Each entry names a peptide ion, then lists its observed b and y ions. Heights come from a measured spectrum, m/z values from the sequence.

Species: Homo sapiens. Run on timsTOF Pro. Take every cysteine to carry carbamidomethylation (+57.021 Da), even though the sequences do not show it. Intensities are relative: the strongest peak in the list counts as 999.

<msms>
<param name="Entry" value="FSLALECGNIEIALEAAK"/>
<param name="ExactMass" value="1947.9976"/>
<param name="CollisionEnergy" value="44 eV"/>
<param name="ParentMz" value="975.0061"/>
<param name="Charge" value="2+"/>
<peak_list>
<pt peak_mz="218.150" I="354" annotation="y2"/>
<pt peak_mz="235.108" I="232" annotation="b2"/>
<pt peak_mz="348.192" I="250" annotation="b3"/>
<pt peak_mz="418.230" I="244" annotation="y4"/>
<pt peak_mz="419.229" I="366" annotation="b4"/>
<pt peak_mz="531.314" I="314" annotation="y5"/>
<pt peak_mz="532.313" I="221" annotation="b5"/>
<pt peak_mz="602.351" I="999" annotation="y6"/>
<pt peak_mz="661.356" I="215" annotation="b6"/>
<pt peak_mz="715.435" I="250" annotation="y7"/>
<pt peak_mz="821.386" I="256" annotation="b7"/>
<pt peak_mz="844.477" I="494" annotation="y8"/>
<pt peak_mz="957.562" I="320" annotation="y9"/>
<pt peak_mz="992.451" I="70" annotation="b9"/>
<pt peak_mz="1071.604" I="256" annotation="y10"/>
<pt peak_mz="1105.535" I="87" annotation="b10"/>
<pt peak_mz="1128.626" I="279" annotation="y11"/>
<pt peak_mz="1234.577" I="163" annotation="b11"/>
<pt peak_mz="1288.657" I="122" annotation="y12"/>
<pt peak_mz="1417.699" I="273" annotation="y13"/>
<pt peak_mz="1418.698" I="145" annotation="b13"/>
</peak_list>
</msms>

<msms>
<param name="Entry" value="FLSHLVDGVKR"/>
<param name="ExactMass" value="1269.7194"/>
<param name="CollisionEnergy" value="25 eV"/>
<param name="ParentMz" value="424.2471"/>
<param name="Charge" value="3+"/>
<peak_list>
<pt peak_mz="201.645" I="183" annotation="y3++"/>
<pt peak_mz="261.160" I="234" annotation="b2"/>
<pt peak_mz="287.669" I="485" annotation="y5++"/>
<pt peak_mz="303.214" I="468" annotation="y2"/>
<pt peak_mz="393.745" I="365" annotation="y7++"/>
<pt peak_mz="402.282" I="457" annotation="y3"/>
<pt peak_mz="459.304" I="485" annotation="y4"/>
<pt peak_mz="462.275" I="508" annotation="y8++"/>
<pt peak_mz="485.251" I="360" annotation="b4"/>
<pt peak_mz="505.791" I="480" annotation="y9++"/>
<pt peak_mz="562.333" I="263" annotation="y10++"/>
<pt peak_mz="574.331" I="371" annotation="y5"/>
<pt peak_mz="598.335" I="245" annotation="b5"/>
<pt peak_mz="673.399" I="999" annotation="y6"/>
<pt peak_mz="786.483" I="999" annotation="y7"/>
<pt peak_mz="869.452" I="371" annotation="b8"/>
<pt peak_mz="923.542" I="331" annotation="y8"/>
<pt peak_mz="968.520" I="57" annotation="b9"/>
<pt peak_mz="1010.574" I="120" annotation="y9"/>
</peak_list>
</msms>

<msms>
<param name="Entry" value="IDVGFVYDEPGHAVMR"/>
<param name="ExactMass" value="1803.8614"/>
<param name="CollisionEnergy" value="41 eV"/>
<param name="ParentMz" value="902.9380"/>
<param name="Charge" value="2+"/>
<peak_list>
<pt peak_mz="229.118" I="392" annotation="b2"/>
<pt peak_mz="306.159" I="581" annotation="y2"/>
<pt peak_mz="328.187" I="196" annotation="b3"/>
<pt peak_mz="385.208" I="398" annotation="b4"/>
<pt peak_mz="405.228" I="65" annotation="y3"/>
<pt peak_mz="476.265" I="366" annotation="y4"/>
<pt peak_mz="532.277" I="398" annotation="b5"/>
<pt peak_mz="613.324" I="431" annotation="y5"/>
<pt peak_mz="631.345" I="287" annotation="b6"/>
<pt peak_mz="670.345" I="163" annotation="y6"/>
<pt peak_mz="767.398" I="999" annotation="y7"/>
<pt peak_mz="794.408" I="346" annotation="b7"/>
<pt peak_mz="896.441" I="379" annotation="y8"/>
<pt peak_mz="909.435" I="261" annotation="b8"/>
<pt peak_mz="1011.468" I="418" annotation="y9"/>
<pt peak_mz="1038.478" I="131" annotation="b9"/>
<pt peak_mz="1174.531" I="65" annotation="y10"/>
<pt peak_mz="1273.599" I="496" annotation="y11"/>
<pt peak_mz="1400.648" I="144" annotation="b13"/>
<pt peak_mz="1477.689" I="144" annotation="y13"/>
</peak_list>
</msms>

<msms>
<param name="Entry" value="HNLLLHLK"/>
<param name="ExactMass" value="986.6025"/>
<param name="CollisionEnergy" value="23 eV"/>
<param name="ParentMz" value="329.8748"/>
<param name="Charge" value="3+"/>
<peak_list>
<pt peak_mz="252.109" I="999" annotation="b2"/>
<pt peak_mz="260.197" I="704" annotation="y2"/>
<pt peak_mz="365.193" I="851" annotation="b3"/>
<pt peak_mz="397.256" I="136" annotation="y3"/>
<pt peak_mz="478.277" I="454" annotation="b4"/>
<pt peak_mz="510.340" I="272" annotation="y4"/>
<pt peak_mz="591.361" I="375" annotation="b5"/>
<pt peak_mz="623.424" I="125" annotation="y5"/>
<pt peak_mz="736.508" I="307" annotation="y6"/>
</peak_list>
</msms>

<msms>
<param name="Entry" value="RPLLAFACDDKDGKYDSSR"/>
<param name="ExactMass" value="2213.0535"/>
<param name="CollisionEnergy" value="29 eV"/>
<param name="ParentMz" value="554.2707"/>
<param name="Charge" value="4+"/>
<peak_list>
<pt peak_mz="262.151" I="167" annotation="y2"/>
<pt peak_mz="349.183" I="128" annotation="y3"/>
<pt peak_mz="367.245" I="224" annotation="b3"/>
<pt peak_mz="406.698" I="153" annotation="y7++"/>
<pt peak_mz="464.210" I="298" annotation="y4"/>
<pt peak_mz="464.212" I="454" annotation="y8++"/>
<pt peak_mz="480.329" I="227" annotation="b4"/>
<pt peak_mz="528.259" I="71" annotation="y9++"/>
<pt peak_mz="551.366" I="999" annotation="b5"/>
<pt peak_mz="585.773" I="241" annotation="y10++"/>
<pt peak_mz="627.273" I="406" annotation="y5"/>
<pt peak_mz="643.286" I="295" annotation="y11++"/>
<pt peak_mz="644.329" I="65" annotation="b11++"/>
<pt peak_mz="698.435" I="244" annotation="b6"/>
<pt peak_mz="701.843" I="94" annotation="b12++"/>
<pt peak_mz="723.302" I="355" annotation="y12++"/>
<pt peak_mz="730.354" I="71" annotation="b13++"/>
<pt peak_mz="758.820" I="290" annotation="y13++"/>
<pt peak_mz="769.472" I="150" annotation="b7"/>
<pt peak_mz="794.401" I="187" annotation="b14++"/>
<pt peak_mz="812.390" I="131" annotation="y7"/>
<pt peak_mz="832.354" I="224" annotation="y14++"/>
<pt peak_mz="867.873" I="133" annotation="y15++"/>
<pt peak_mz="924.415" I="131" annotation="y16++"/>
<pt peak_mz="927.417" I="68" annotation="y8"/>
<pt peak_mz="929.503" I="156" annotation="b8"/>
<pt peak_mz="1044.530" I="91" annotation="b9"/>
<pt peak_mz="1055.512" I="68" annotation="y9"/>
<pt peak_mz="1159.556" I="131" annotation="b10"/>
<pt peak_mz="1170.539" I="60" annotation="y10"/>
<pt peak_mz="1285.566" I="62" annotation="y11"/>
</peak_list>
</msms>

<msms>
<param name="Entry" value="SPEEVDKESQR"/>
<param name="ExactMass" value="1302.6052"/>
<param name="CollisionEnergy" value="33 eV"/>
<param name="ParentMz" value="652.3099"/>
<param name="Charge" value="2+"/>
<peak_list>
<pt peak_mz="314.135" I="999" annotation="b3"/>
<pt peak_mz="443.177" I="588" annotation="b4"/>
<pt peak_mz="542.246" I="329" annotation="b5"/>
<pt peak_mz="647.347" I="410" annotation="y5"/>
<pt peak_mz="657.273" I="192" annotation="b6"/>
<pt peak_mz="762.374" I="150" annotation="y6"/>
<pt peak_mz="861.442" I="876" annotation="y7"/>
<pt peak_mz="990.485" I="287" annotation="y8"/>
<pt peak_mz="1119.528" I="150" annotation="y9"/>
</peak_list>
</msms>